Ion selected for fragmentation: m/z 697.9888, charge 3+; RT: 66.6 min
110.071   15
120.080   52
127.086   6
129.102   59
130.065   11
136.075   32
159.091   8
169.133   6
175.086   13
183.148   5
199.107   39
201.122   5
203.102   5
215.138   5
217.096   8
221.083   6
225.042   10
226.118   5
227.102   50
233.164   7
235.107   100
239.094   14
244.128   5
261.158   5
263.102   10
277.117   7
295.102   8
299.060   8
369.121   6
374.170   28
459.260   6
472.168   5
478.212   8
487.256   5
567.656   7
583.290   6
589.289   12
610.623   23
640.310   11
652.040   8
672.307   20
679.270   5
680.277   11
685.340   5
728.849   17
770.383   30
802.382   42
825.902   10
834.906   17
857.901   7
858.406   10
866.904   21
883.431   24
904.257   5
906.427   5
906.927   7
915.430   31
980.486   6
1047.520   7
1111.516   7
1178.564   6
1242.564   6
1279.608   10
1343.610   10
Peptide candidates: {"DFPEFLTMMARKM[+15.9949]KDTD": 0.80, "DFPEFLTMM[+15.9949]ARKMKDTD": 0.15}
Organism: Homo sapiens
Neutral mass: 2090.945 Da
Ion assignments (first sequence):
110.071   15 [n/a]
120.080   52 [immonium F]
127.086   6 [n/a]
129.102   59 [n/a]
130.065   11 [n/a]
136.075   32 [n/a]
159.091   8 [n/a]
169.133   6 [n/a]
175.086   13 [n/a]
183.148   5 [n/a]
199.107   39 [n/a]
201.122   5 [n/a]
203.102   5 [n/a]
215.138   5 [n/a]
217.096   8 [n/a]
221.083   6 [n/a]
225.042   10 [n/a]
226.118   5 [n/a]
227.102   50 [n/a]
233.164   7 [n/a]
235.107   100 [a2+]
239.094   14 [n/a]
244.128   5 [n/a]
261.158   5 [n/a]
263.102   10 [b2+]
277.117   7 [n/a]
295.102   8 [n/a]
299.060   8 [n/a]
369.121   6 [n/a]
374.170   28 [internal-FPE]
459.260   6 [n/a]
472.168   5 [n/a]
478.212   8 [y4+]
487.256   5 [internal-PEFL]
567.656   7 [n/a]
583.290   6 [n/a]
589.289   12 [n/a]
610.623   23 [y15+++]
640.310   11 [y11-CH4SO++]
652.040   8 [n/a]
672.307   20 [y11++]
679.270   5 [n/a]
680.277   11 [n/a]
685.340   5 [n/a]
728.849   17 [y12++]
770.383   30 [y13-CH4SO++]
802.382   42 [y13++]
825.902   10 [n/a]
834.906   17 [y14-CH4SO++]
857.901   7 [y14-H2O++]
858.406   10 [y14-H2O++ isotope]
866.904   21 [y14++]
883.431   24 [y15-CH4SO++]
904.257   5 [n/a]
906.427   5 [y15-H2O++]
906.927   7 [y15-H2O++ isotope]
915.430   31 [y15++]
980.486   6 [y8+]
1047.520   7 [y9-CH4SO+]
1111.516   7 [y9+]
1178.564   6 [y10-CH4SO+]
1242.564   6 [y10+]
1279.608   10 [y11-CH4SO+]
1343.610   10 [y11+]

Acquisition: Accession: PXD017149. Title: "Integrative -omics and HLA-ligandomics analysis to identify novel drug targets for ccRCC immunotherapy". The specimen is from Homo sapiens. Experimental condition: material: tumor tissue; clinical group: clear cell renal cell carcinoma; extract: HLA class II peptides (Tü39 and L243 immunoprecipitation). Note that the peptides were measured with no protease digestion. Recorded with HCD fragmentation (instrument: LTQ Orbitrap).